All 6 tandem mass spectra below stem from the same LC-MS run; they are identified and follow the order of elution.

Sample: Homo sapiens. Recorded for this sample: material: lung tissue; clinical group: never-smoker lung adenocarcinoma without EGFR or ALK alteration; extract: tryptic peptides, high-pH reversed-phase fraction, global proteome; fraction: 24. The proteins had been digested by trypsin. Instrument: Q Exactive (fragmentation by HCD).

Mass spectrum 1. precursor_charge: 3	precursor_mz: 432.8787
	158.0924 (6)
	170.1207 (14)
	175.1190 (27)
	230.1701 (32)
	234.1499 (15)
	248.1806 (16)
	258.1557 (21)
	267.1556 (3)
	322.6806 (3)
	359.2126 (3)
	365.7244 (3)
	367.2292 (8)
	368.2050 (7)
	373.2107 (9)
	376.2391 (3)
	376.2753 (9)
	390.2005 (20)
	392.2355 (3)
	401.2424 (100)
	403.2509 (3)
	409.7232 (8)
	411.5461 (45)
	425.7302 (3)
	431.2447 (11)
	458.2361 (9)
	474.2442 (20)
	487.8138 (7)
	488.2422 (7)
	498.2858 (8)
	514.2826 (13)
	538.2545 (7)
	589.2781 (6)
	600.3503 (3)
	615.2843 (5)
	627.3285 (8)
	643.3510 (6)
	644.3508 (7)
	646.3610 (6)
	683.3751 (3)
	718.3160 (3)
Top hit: [TMT6plex]-EREMAEM[Oxidation]R
Match confidence: 85%
Other possibilities: [TMT6plex]-EREM[Oxidation]AEMR (10%)
The site of the modification is ambiguous.
Mass error: -1.7 ppm
Share of listed intensity explained: 37%
Protein match: Prelamin-A/C (LMNA, P02545)
Protein's organism: Homo sapiens
Measured neutral mass: 1295.614 Da
Assigned peaks for the first candidate: 411.5461 [parent-CH4SO+++] | 230.1701 [tag ion] | 175.1190 [y1] | 258.1557 [b2++] | 458.2361 [y4-CH4SO] | 498.2858 [b2-NH3] | 627.3285 [b3-NH3] | 488.2422 [b6++] | 644.3508 [b3] | 589.2781 [y5-CH4SO] | 158.0924 [y1-NH3] | 359.2126 [b1] | 718.3160 [y6-CH4SO] | 322.6806 [b3++]

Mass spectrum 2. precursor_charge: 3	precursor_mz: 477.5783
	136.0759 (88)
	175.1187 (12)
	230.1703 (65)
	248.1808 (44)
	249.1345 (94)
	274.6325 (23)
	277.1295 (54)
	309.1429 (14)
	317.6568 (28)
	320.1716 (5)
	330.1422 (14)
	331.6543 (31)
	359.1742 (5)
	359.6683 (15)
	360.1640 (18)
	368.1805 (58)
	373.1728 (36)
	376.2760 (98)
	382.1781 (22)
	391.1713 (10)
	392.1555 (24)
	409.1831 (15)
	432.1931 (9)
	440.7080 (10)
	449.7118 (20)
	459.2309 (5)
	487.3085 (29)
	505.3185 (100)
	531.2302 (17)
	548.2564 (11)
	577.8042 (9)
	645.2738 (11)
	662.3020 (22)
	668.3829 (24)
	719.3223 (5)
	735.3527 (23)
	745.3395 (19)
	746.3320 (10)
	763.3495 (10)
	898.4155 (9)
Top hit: [TMT6plex]-M[Oxidation]QEEYEK[TMT6plex]
Match confidence: 95%
Mass error: -2.4 ppm
Share of listed intensity explained: 42%
Protein match: Cilia- and flagella-associated protein 57 (CFAP57, Q96MR6)
Protein's organism: Homo sapiens
Measured neutral mass: 1429.713 Da
Assigned peaks: 505.3185 [y2] | 376.2760 [y1] | 136.0759 [immonium Y] | 230.1703 [tag ion] | 487.3085 [y2-H2O] | 668.3829 [y3] | 735.3527 [a4] | 745.3395 [b4-H2O] | 763.3495 [b4] | 746.3320 [b4-NH3]

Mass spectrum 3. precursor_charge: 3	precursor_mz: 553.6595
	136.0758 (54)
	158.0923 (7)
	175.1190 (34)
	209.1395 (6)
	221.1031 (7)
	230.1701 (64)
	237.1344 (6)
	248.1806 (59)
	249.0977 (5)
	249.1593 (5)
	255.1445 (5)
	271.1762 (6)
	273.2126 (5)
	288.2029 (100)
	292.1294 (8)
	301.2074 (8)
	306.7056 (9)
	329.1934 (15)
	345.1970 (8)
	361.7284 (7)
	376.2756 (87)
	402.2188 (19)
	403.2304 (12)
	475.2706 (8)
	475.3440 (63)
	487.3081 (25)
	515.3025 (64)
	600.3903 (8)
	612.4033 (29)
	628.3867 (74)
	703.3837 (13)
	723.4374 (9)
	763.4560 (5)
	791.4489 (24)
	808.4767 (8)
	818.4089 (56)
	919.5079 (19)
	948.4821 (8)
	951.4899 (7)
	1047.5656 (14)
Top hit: [TMT6plex]-DGILYQQHVK[TMT6plex]
Match confidence: 99%
Mass error: +0.6 ppm
Share of listed intensity explained: 61%
Protein match: Docking protein 3 (DOK3, Q7L591)
Protein's organism: Homo sapiens
Measured neutral mass: 1657.957 Da
Assigned peaks: 376.2756 [y1] | 628.3867 [b4] | 515.3025 [b3] | 230.1701 [tag ion] | 475.3440 [y2] | 136.0758 [immonium Y] | 612.4033 [y3] | 487.3081 [a3] | 791.4489 [b5] | 402.2188 [b2] | 919.5079 [b6] | 1047.5656 [b7] | 723.4374 [y4-NH3] | 306.7056 [y3++] | 600.3903 [a4] | 292.1294 [internal YQ] | 345.1970 [b1] | 209.1395 [internal HV-CO] | 237.1344 [internal HV] | 763.4560 [a5]

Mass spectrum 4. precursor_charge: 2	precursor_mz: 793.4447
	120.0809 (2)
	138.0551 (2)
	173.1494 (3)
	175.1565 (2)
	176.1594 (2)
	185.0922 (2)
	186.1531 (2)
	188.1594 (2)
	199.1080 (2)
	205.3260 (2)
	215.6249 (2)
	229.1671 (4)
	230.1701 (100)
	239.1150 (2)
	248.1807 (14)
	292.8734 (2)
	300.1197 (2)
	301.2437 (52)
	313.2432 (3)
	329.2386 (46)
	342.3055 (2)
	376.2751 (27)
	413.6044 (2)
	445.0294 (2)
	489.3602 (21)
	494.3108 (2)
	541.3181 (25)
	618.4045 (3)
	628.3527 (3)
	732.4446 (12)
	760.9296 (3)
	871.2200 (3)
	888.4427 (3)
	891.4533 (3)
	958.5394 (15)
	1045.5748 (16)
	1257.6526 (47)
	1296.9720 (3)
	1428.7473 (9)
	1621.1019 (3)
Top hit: [TMT6plex]-VPDSPENELK[TMT6plex]
Match confidence: 99%
Mass error: -1.0 ppm
Share of listed intensity explained: 82%
Protein match: InaD-like protein (PATJ, Q8NI35)
Protein's organism: Homo sapiens
Measured neutral mass: 1584.875 Da
Assigned peaks: 230.1701 [tag ion] | 301.2437 [a1] | 1257.6526 [y9] | 329.2386 [b1] | 376.2751 [y1] | 541.3181 [b3] | 489.3602 [y2] | 1045.5748 [y7] | 958.5394 [y6] | 732.4446 [y4] | 618.4045 [y3] | 628.3527 [b4] | 300.1197 [internal PDS] | 185.0922 [internal SP]

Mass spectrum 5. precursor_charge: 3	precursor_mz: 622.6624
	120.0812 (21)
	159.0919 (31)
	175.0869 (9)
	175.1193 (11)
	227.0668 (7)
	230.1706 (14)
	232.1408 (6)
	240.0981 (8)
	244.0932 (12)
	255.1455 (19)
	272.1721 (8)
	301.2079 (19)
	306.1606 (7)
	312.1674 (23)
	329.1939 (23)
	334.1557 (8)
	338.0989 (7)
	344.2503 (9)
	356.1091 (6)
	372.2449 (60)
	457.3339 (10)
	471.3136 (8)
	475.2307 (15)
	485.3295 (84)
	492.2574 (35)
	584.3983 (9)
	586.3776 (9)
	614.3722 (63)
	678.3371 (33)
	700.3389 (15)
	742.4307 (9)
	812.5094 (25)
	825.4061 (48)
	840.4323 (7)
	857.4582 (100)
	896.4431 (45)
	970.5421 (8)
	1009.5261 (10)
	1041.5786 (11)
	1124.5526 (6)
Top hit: [TMT6plex]-AALEQDLAFWYGPR
Match confidence: 99%
Mass error: -1.1 ppm
Share of listed intensity explained: 88%
Protein match: Heme oxygenase 1 (HMOX1, P09601)
Protein's organism: Homo sapiens
Measured neutral mass: 1864.965 Da
Assigned peaks: 857.4582 [b6] | 485.3295 [b3] | 614.3722 [b4] | 372.2449 [b2] | 825.4061 [y6] | 896.4431 [y7] | 492.2574 [y4] | 678.3371 [y5] | 159.0919 [immonium W] | 329.1939 [y3] | 312.1674 [y3-NH3] | 120.0812 [immonium F] | 255.1455 [y2-NH3] | 301.2079 [b1] | 475.2307 [y4-NH3] | 230.1706 [tag ion] | 244.0932 [internal QD] | 175.1193 [y1] | 1041.5786 [b8] | 1009.5261 [y8] | 457.3339 [a3] | 586.3776 [a4] | 742.4307 [b5] | 344.2503 [a2] | 334.1557 [internal FW] | 970.5421 [b7] | 272.1721 [y2] | 306.1606 [internal FW-CO] | 840.4323 [b6-NH3] | 1124.5526 [y9]

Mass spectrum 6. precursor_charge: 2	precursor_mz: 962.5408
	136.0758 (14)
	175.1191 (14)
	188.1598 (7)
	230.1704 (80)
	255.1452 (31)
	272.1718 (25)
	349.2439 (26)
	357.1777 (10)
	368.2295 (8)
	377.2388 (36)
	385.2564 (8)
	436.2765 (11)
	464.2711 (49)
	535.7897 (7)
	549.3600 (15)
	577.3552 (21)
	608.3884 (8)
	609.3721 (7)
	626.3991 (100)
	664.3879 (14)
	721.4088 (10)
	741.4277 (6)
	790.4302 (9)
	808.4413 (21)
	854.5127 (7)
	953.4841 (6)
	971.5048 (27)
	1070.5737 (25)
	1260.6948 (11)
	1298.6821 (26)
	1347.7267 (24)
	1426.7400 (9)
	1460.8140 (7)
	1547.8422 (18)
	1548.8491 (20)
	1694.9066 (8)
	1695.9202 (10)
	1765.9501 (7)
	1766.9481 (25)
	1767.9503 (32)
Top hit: [TMT6plex]-FSISGSYVLDQILPR
Match confidence: 99%
Mass error: +0.1 ppm
Share of listed intensity explained: 86%
Protein match: Kallistatin (SERPINA4, P29622)
Protein's organism: Homo sapiens
Measured neutral mass: 1923.067 Da
Assigned peaks: 626.3991 [y5] | 230.1704 [tag ion] | 464.2711 [b2] | 377.2388 [b1] | 255.1452 [y2-NH3] | 971.5048 [b7] | 1298.6821 [b10] | 349.2439 [a1] | 272.1718 [y2] | 1070.5737 [b8] | 1347.7267 [y12] | 577.3552 [b3] | 808.4413 [b6] | 1548.8491 [y14 isotope] | 1547.8422 [y14] | 549.3600 [a3] | 136.0758 [immonium Y] | 175.1191 [y1] | 664.3879 [b4] | 436.2765 [a2] | 1260.6948 [y11] | 721.4088 [b5] | 357.1777 [internal LDQ] | 790.4302 [b6-H2O] | 1426.7400 [b11] | 368.2295 [y3-NH3] | 385.2564 [y3] | 1460.8140 [y13] | 854.5127 [y7] | 609.3721 [y5-NH3] | 741.4277 [y6]